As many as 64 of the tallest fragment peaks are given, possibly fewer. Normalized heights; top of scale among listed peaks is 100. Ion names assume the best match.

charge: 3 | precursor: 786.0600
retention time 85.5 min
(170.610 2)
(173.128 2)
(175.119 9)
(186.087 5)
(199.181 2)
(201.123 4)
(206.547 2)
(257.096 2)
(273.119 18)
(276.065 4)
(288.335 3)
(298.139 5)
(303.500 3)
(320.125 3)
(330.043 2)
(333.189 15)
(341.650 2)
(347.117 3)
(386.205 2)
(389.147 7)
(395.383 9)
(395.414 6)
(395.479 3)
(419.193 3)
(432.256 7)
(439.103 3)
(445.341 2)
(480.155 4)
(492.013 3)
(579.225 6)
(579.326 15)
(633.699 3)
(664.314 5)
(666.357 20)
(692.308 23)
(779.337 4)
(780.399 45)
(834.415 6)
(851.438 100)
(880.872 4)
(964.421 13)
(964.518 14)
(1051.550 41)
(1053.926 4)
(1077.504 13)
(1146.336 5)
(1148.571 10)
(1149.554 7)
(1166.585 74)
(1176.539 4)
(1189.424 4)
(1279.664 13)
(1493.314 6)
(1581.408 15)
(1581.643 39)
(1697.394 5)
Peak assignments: 851.438 -> y8 | 1166.585 -> y11 | 780.399 -> y7 | 1051.550 -> y10 | 692.308 -> b6 | 666.357 -> y6 | 273.119 -> int(SGQ) | 579.326 -> y5 | 333.189 -> y3 | 964.518 -> y9 | 964.421 -> b9 | 1077.504 -> b10 | 1279.664 -> y12 | 1148.571 -> y11-H2O | 175.119 -> y1 | 389.147 -> b3 | 1149.554 -> y11-NH3 | 432.256 -> y4 | 834.415 -> y8-NH3 | 186.087 -> int(GQ) | 664.314 -> a6 | 779.337 -> b7 | 201.123 -> int(SL) | 480.155 -> int(C[Carbamidomethyl]DFG) | 276.065 -> int(C[Carbamidomethyl]D) | 320.125 -> int(DFG) | 419.193 -> int(DFGV) | 386.205 -> int(SGQL) | 173.128 -> int(SL-CO)
Ranked matches:
- LC[Carbamidomethyl]DFGVSGQLIDSLANSFVGTR, probability 99%
Modified residues: carbamidomethylation on C2
Molecular formula: C102H162N28O34S
Precursor error: +2.2 ppm
Cleavages seen: 15 of 21
Neutral mass: 2355.158 Da

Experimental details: Organism of origin: Schistosoma mansoni. Conditions of this sample: material: esophageal fragment; time: adult, 45 days after mouse infection. The proteins underwent trypsin digestion.